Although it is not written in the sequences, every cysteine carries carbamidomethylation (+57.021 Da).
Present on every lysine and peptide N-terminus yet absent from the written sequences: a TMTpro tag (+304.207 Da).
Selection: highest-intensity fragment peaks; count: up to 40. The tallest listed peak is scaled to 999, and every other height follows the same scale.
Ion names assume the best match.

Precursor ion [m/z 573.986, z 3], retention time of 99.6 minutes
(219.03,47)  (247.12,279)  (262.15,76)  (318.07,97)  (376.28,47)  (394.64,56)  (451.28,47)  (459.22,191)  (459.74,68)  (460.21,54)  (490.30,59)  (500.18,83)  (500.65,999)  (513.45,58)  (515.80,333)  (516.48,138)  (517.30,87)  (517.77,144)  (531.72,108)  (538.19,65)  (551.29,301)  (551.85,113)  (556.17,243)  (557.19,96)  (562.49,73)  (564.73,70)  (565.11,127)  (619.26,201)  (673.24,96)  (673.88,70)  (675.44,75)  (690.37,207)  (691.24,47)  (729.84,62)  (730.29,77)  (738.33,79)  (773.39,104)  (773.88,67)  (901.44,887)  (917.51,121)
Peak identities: 262.15: y(2) | 459.22: b(5)++ | 490.30: y(4) | 515.80: b(6)++ | 551.29: b(7)++ | 619.26: y(5) | 673.24: b(9)++ or y(6)-NH3 | 675.44: b(3) | 690.37: y(6) | 691.24: y(6) isotope | 729.84: b(10)++ | 773.39: b(11)++ | 917.51: b(5)
First choice: QEILELAEDLSR - 90%
Modifications: only the fixed ones
Matched intensity: 30%
Backbone bonds with an ion: 7 of 11
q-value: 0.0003
Order not shown by the fragments: Q1-I3, L4-E5, D9-L10

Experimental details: Species: Streptomyces formicae. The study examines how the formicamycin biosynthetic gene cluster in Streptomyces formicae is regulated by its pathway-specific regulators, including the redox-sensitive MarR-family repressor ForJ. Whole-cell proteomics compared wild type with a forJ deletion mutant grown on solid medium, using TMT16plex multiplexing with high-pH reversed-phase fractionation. Experimental condition: material: whole-cell biomass; medium: SFM agar; time: 5 days growth. Proteolytic enzyme: trypsin. Measured on Orbitrap Eclipse (CID). Fragment m/z values are accurate only to about 0.5.